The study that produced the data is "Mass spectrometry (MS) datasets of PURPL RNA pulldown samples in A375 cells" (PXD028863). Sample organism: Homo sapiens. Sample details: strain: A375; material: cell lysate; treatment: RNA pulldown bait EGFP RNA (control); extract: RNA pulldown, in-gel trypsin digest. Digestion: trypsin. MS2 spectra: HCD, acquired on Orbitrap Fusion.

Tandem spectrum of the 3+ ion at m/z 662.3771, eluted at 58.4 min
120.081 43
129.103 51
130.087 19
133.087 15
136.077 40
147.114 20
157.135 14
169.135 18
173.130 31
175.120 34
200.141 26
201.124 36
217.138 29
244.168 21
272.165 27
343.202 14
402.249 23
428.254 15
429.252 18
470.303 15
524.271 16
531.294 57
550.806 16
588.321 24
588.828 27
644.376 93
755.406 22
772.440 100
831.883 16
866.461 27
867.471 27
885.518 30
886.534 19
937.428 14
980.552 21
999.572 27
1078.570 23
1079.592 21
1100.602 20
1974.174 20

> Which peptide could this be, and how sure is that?
  LDKLTVTSQNLQLENLR (prob. 0.99)

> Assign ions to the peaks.
772.44 = y(6); 644.38 = y(5); 531.29 = y(4); 201.12 = a(2); 175.12 = y(1); 885.52 = y(7); 999.57 = y(8); 402.25 = y(3); 755.41 = y(6)-NH3; 1100.60 = b(10); 550.81 = b(10)^2; 470.30 = b(4)

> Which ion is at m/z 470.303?
The ion observed at m/z 470.303 is b(4). It represents the first 4 residues (LDKL), charge 1+.

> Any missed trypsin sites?
Uncut after K3; total 1.

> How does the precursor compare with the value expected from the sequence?
Calculated m/z 662.3724 implies an error of +7.1 ppm.